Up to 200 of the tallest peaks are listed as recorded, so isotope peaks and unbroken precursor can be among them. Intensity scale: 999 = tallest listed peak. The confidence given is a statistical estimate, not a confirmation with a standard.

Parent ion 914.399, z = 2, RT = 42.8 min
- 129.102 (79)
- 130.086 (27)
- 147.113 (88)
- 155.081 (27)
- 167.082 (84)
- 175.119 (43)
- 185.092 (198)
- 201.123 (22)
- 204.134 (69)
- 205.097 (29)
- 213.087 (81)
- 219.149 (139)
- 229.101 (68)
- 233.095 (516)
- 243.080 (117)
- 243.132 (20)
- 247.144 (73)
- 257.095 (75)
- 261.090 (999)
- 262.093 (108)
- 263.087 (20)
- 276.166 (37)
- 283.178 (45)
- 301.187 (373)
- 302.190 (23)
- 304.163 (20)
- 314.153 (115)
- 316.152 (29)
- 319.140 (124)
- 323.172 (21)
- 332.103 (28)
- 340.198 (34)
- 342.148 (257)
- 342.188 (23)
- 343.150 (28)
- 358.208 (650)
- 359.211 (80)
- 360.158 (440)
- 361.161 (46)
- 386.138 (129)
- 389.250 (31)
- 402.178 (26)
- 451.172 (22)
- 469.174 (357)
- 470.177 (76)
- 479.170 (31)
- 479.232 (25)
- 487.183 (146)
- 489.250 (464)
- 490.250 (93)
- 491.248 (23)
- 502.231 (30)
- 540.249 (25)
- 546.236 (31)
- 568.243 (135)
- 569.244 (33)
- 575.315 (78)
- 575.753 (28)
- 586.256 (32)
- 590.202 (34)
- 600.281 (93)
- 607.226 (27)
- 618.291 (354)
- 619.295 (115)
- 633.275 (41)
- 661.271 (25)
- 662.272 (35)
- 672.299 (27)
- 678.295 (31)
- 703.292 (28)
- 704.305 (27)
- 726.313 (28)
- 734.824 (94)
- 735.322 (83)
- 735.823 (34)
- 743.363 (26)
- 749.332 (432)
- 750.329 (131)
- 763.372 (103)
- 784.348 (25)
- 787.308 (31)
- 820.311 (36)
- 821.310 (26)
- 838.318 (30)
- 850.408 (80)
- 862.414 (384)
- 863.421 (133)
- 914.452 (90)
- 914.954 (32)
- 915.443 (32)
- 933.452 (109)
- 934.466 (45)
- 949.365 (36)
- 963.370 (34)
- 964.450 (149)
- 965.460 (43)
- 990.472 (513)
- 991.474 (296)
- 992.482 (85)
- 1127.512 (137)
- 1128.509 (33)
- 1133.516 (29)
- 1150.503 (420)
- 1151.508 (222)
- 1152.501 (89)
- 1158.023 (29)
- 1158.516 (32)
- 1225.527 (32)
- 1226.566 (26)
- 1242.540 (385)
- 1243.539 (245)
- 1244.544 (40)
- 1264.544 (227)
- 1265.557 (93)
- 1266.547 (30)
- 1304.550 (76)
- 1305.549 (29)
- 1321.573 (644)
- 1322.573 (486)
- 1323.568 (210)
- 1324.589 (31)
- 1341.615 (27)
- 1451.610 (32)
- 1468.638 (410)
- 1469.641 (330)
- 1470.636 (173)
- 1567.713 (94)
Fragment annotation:
ion	m/z
y1	175.119
a2	229.101
b2	257.095
y2	276.166
b3	386.138
y3	389.250
b4-H2O	469.174
b4-H2O isotope	470.177
b4	487.183
b5-H2O	568.243
b5-H2O isotope	569.244
y5	575.315
b5	586.256
y7	763.372
y8	850.408
y9	964.450
y9 isotope	965.460
y10	1127.512
y10 isotope	1128.509
y11-NH3	1225.527
y11	1242.540
y11 isotope	1243.539
y11 2nd isotope	1244.544
y12-NH3	1324.589
y12	1341.615
Possible peptides: {"C[+39.9949]IETVDYNSGMGEITR": "75%"}

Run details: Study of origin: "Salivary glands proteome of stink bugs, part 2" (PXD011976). Derived from Nezara viridula. Digestion enzyme: trypsin. The instrument was Q Exactive Plus.